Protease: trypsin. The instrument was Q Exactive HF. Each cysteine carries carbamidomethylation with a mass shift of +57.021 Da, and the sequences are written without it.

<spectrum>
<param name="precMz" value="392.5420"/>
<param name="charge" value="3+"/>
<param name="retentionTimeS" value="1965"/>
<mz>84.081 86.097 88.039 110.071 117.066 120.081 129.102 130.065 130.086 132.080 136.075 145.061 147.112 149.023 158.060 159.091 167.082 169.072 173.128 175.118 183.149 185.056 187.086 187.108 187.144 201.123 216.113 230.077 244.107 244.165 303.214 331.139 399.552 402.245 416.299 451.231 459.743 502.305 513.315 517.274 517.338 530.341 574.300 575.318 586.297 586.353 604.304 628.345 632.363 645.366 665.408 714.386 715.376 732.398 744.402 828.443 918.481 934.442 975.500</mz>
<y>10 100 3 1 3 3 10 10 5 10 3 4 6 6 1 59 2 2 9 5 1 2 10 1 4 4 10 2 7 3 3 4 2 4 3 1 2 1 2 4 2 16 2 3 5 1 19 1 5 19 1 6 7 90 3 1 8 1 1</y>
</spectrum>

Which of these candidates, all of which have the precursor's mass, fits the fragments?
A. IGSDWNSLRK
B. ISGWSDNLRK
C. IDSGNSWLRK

B; ISGWSDNLRK. Series b and y, matched ions: 5 for A, 10 for B and 3 for C.

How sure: secure
Fragment annotation: y1 at 147.112 | y2 at 303.214 | y3 at 416.299 | y4 at 530.341 | y5 at 645.366 | y6 at 732.398 | y7 at 918.481 | y7²⁺ at 459.743 | y8 at 975.500 | b2 at 201.123 | y1-H2O at 129.102 | y1-NH3 at 130.086 | y4-NH3 at 513.315 | y5-NH3 at 628.345 | y6-H2O at 714.386 | y6-NH3 at 715.376 | y7-NH3²⁺ at 451.231 | a2 at 173.128 | int. SG-CO at 117.066 | int. SG at 145.061 | int. GW-CO at 216.113 | int. DN at 230.077 | int. GW at 244.107 | int. SGW at 331.139 | immonium K-NH3 at 84.081 | immonium L/I at 86.097 | immonium D at 88.039 | immonium W at 159.091